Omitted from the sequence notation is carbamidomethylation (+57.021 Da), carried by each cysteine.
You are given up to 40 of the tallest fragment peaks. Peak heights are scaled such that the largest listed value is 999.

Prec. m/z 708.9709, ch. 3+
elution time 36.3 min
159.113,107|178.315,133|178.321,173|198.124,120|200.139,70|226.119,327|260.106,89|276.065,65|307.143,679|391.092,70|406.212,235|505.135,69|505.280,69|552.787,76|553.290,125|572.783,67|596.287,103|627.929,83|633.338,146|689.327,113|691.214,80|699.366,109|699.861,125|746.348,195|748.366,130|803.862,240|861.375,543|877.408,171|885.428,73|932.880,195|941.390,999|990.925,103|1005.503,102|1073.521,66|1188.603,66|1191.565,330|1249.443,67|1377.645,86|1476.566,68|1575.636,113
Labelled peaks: 307.143 [y2 +CK] | 406.212 [y3 +V] | 505.280 [y4 +V] | 633.338 [y5 +Q] | 748.366 [y6 +D] | 877.408 [y7 +E] | 1005.503 [y8 +K] | 1191.565 [y10 +GE] | 596.287 [y10++] | 1377.645 [y11 +W] | 689.327 [y11++] | 746.348 [y12++ +N] | 803.862 [y13++ +D] | 861.375 [y14++ +D] | 941.390 [y15++ +C] | 627.929 [y15+++] | 990.925 [y16++ +V] | 932.880 [y15-NH3++] | 226.119 [b3-H2O] | 260.106 [internal VC] | 276.065 [internal CD] | 391.092 [internal CDD] | 505.135 [internal CDDN]
Sequence: GSVCDDNWGEKEDQVVCK (confidence 99%)
Modified residues: only the fixed ones
Formula: C86H133N25O34S2
Intensity explained: 76%
Cleavages seen: 14 of 17
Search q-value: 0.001
Protein's organism: Homo sapiens
Termini: one end was not made by the enzyme
Stretches of unproven order: G1-S2, G9-E10, C17-K18

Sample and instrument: The sample material stems from Homo sapiens. The sample: method: Orbitrap Fusion Lumos, chymotrypsin digest, EThcD. For digestion, chymotrypsin was used. Fragmentation was done with HCD.